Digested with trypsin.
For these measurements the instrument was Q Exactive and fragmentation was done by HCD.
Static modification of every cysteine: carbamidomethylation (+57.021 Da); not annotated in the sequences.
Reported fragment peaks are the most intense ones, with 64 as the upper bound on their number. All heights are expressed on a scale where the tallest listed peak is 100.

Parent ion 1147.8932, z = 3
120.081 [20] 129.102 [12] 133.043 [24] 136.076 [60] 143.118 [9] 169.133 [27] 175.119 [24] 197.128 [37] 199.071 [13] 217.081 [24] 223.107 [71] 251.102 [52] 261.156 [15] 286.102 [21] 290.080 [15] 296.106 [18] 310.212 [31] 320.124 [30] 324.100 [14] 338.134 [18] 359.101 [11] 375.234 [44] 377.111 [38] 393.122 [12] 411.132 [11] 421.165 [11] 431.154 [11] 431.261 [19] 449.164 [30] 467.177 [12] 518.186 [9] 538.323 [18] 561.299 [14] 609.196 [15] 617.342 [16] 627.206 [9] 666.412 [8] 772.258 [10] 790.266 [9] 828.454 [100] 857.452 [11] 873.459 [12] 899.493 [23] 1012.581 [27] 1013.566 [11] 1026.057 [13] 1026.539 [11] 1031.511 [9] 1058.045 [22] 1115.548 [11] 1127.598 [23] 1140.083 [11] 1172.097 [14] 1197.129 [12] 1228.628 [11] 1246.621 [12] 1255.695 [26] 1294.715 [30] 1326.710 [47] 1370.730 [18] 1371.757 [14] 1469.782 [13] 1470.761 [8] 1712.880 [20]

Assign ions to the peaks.
175.119 -> y1; 375.234 -> y3; 561.299 -> y5; 828.454 -> y8; 899.493 -> y9; 1012.581 -> y10; 1127.598 -> y11; 1255.695 -> y12; 1370.730 -> y13; 1469.782 -> y14; 1712.880 -> y16; 1058.045 -> y20²⁺; 1115.548 -> y21²⁺; 1172.097 -> y22²⁺; 1228.628 -> y23²⁺; 1326.710 -> y25²⁺; 251.102 -> b2; 338.134 -> b3; 467.177 -> b4; 627.206 -> b5; 790.266 -> b6; 320.124 -> b3-H2O; 449.164 -> b4-H2O; 609.196 -> b5-H2O; 772.258 -> b6-H2O; 223.107 -> a2; 169.133 -> int(PV-CO); 197.128 -> int(PV); 199.071 -> int(SE-H2O); 217.081 -> int(SE); 290.080 -> int(EC); 296.106 -> int(CY-CO); 310.212 -> int(PVL); 324.100 -> int(CY); 359.101 -> int(SEC-H2O); 377.111 -> int(SEC); 538.323 -> int(PVLLD); 133.043 -> immonium C(cam); 136.076 -> immonium Y

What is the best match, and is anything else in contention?
SYSECYPVLLDGVM[+15.9949]VGWVDKDLAPGIADSLR (99%)

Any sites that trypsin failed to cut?
1 found, after K20.

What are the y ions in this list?
y1, y3, y5, y8, y9, y10, y11, y12, y13, y14, y16, y20, y21, y22, y23 and y25.

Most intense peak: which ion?
The identity of the m/z 828.454 peak is y8: the last 8 residues (PGIADSLR), charge 1+.